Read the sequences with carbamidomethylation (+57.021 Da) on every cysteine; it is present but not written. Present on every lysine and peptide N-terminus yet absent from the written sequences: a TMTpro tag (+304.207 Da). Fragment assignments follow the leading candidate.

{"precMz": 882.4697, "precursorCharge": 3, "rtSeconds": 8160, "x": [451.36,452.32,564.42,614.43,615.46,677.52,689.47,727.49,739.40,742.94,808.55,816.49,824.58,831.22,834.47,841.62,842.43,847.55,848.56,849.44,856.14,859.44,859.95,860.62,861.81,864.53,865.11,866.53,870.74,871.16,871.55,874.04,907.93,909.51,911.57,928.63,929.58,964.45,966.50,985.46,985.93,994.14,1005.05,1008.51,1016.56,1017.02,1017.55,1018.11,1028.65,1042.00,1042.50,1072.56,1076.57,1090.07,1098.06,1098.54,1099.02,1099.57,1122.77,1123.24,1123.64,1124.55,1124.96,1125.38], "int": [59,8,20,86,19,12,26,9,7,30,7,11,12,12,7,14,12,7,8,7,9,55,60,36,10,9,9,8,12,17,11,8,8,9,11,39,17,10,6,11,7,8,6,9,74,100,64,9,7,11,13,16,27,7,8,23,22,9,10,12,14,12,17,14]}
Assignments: {"y1 +K": 451.36, "y2 +Y": 614.43, "y3 +I": 727.49, "y4 +N": 841.62, "y5 +S": 928.63, "b4": 739.40, "b6 +GL": 909.51, "b7 +Y": 1072.56, "b13++": 859.44, "b16++ +SNI": 1016.56, "b17++ +Y": 1098.06, "y5-NH3": 911.57, "y7-H2O": 1123.64, "a3": 564.42, "y1 iso1": 452.32, "y2 iso1": 615.46, "y5 iso1": 929.58, "y7-H2O iso1": 1124.55}
First choice: VMGFGLYLM[Oxidation]DGNVSNIYK (90%)
Cleavages seen: 8 of 17; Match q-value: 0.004; Protein match: Cytoplasmic FMR1-interacting protein 2 (CYFIP2, Q96F07); Organism: Homo sapiens; Observed mass: 2644.387 Da; Order not shown by the fragments: V1-F4, G5-L6, L8-V13

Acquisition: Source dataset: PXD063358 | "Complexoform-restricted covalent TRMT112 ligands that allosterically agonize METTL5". In terms of species, the sample is from Homo sapiens. Experimental condition: strain: Ramos; material: cells; extract: streptavidin enrichment of probe-labelled proteins (protein-directed ABPP); method: TMT multiplex, MS3, Orbitrap; multiplexed conditions: DMSO or competitors FWG-1A, FWG-1B, FWG-2A, FWG-2B (50 µM, 3 h) followed by alkyne probes FWG-3A, FWG-3B, FWG-4A, FWG-4B (10 µM, 1 h); fraction: 01. The proteins underwent trypsin digestion. Fragmentation was done with CID. The fragment scans are low resolution (about ±0.5 m/z).